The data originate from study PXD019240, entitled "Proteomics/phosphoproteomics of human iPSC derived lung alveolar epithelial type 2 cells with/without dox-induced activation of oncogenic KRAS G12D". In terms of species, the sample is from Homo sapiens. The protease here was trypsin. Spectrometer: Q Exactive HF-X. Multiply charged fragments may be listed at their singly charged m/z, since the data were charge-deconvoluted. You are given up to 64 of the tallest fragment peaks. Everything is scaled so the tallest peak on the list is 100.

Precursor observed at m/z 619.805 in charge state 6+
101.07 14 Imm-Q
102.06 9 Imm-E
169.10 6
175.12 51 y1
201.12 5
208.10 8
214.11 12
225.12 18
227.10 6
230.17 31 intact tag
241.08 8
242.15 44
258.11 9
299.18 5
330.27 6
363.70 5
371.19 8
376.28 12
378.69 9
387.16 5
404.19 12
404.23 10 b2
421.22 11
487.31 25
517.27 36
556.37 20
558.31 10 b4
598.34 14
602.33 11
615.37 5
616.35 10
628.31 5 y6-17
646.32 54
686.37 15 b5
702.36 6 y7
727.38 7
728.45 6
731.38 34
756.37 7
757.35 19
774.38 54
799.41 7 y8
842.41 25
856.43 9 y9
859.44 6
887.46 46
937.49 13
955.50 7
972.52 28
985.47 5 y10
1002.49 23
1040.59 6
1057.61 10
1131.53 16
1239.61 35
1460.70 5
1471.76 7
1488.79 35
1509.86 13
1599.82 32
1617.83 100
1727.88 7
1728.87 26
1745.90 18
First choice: [TMT6plex]-SSPGQPEAGPEGAQERPSQAAPAVEAEGPGSSQAPR
Conf.: 90%
Next best: none in contention
Modifications: a TMT 6/10/11-plex tag on the N-terminus | Elemental formula: C151[13C]4H246N47[15N]O58 | Theoretical neutral mass: 3712.7880 Da | Matched intensity: 15% | Protein match: Alpha-taxilin (TXLNA, P40222) | Protein positions: 18-53 | Species: Homo sapiens | Measured neutral mass: 3712.786 Da